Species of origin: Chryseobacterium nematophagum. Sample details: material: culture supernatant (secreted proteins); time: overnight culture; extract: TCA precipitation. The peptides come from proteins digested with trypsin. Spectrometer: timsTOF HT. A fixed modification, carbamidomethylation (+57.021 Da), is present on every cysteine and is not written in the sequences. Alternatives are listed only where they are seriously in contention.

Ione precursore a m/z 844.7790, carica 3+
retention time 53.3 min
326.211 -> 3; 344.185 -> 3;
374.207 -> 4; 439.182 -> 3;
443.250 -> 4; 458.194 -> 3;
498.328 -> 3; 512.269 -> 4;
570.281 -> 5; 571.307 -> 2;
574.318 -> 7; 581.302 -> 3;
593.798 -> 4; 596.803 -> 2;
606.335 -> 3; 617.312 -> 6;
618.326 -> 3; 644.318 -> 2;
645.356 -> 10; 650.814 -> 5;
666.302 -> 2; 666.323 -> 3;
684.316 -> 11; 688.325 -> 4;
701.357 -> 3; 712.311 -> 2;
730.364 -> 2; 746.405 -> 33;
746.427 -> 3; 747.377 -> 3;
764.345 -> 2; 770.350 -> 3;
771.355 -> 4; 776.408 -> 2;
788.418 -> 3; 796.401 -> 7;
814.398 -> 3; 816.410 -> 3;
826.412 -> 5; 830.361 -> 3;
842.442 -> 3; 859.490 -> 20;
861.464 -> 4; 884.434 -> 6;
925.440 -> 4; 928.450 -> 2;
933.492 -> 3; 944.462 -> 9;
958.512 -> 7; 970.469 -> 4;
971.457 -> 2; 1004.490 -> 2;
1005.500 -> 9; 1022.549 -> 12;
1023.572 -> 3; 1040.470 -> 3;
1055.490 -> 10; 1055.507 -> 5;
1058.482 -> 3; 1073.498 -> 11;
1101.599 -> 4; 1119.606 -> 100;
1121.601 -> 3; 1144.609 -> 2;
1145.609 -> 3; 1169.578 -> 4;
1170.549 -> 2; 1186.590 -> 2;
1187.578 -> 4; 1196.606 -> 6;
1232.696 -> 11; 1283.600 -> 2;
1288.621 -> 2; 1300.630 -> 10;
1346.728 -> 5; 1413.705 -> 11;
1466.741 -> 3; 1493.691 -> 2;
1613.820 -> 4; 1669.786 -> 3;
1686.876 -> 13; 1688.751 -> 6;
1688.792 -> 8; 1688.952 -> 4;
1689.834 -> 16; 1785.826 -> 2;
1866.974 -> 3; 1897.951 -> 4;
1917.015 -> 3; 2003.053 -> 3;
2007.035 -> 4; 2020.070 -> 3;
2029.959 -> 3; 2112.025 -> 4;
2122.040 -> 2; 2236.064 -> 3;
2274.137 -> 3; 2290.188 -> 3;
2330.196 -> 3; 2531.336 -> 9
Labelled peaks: 344.185 = TEI internal, 374.207 = LPY internal, 443.250 = b4, 512.269 = b5-H2O, 570.281 = PQ[Deamidated]TEI internal, 574.318 = y6, 617.312 = b6, 645.356 = y7, 684.316 = PQ[Deamidated]TEIN internal, 746.405 = y8, 859.490 = y9, 944.462 = b9, 958.512 = y18++, 1022.549 = y10, 1055.490 = b10-H2O, 1073.498 = b10, 1101.599 = y11-H2O, 1119.606 = y11, 1145.609 = y22++, 1169.578 = b11-NH3, 1186.590 = b11, 1232.696 = y12, 1283.600 = b12-NH3, 1300.630 = b12, 1346.728 = y13, 1413.705 = b13, 2003.053 = y19, 2290.188 = y22
Best hit: IELSSSPQ[Deamidated]TEINLPYITATATGPK (good, 95%)
Calculated mass: 2531.3007 Da | Precursor error: +5.7 ppm | Share of listed intensity explained: 53% | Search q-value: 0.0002 | From protein: Chaperone protein DnaK (dnaK, A0A3M7LBM4)